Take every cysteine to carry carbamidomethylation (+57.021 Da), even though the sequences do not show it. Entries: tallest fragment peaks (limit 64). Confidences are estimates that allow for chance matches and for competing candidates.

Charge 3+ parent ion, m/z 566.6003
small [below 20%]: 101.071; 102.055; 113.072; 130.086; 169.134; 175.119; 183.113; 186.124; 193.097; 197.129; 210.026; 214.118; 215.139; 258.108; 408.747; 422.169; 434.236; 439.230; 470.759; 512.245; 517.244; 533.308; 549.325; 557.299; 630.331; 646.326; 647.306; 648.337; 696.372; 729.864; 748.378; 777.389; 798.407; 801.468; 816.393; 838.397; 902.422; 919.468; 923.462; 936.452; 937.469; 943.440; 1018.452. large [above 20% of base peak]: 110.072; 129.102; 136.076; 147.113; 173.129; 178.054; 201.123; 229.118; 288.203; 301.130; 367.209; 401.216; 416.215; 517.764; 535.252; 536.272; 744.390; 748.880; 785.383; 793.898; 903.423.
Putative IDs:
1) YHYKEEAEIICDK (confidence 99%)
Modified residues: only the fixed ones; Calculated mass: 1696.7767 Da; Error: +1.4 ppm; Explained intensity: 20%; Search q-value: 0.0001; Residues whose order the peaks leave open: Y3-E8, C11-D12
Peak identities: y_1 = 147.113, y_3 = 422.169, y_4 = 535.252, y_5 = 648.337, y_12(3+) = 512.245, b_2 = 301.130, y_1-18 = 129.102, y_1-17 = 130.086, y_4-18 = 517.244, y_5-18 = 630.331, imm E = 102.055, imm H = 110.072, imm Y = 136.076

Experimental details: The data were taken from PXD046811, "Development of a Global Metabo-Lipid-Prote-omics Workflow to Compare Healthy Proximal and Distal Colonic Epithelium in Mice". Material from Mus musculus was analysed. The sample: genotype: wild type; health: healthy. Proteins were proteolysed with trypsin. These are HCD spectra acquired on Q Exactive HF-X.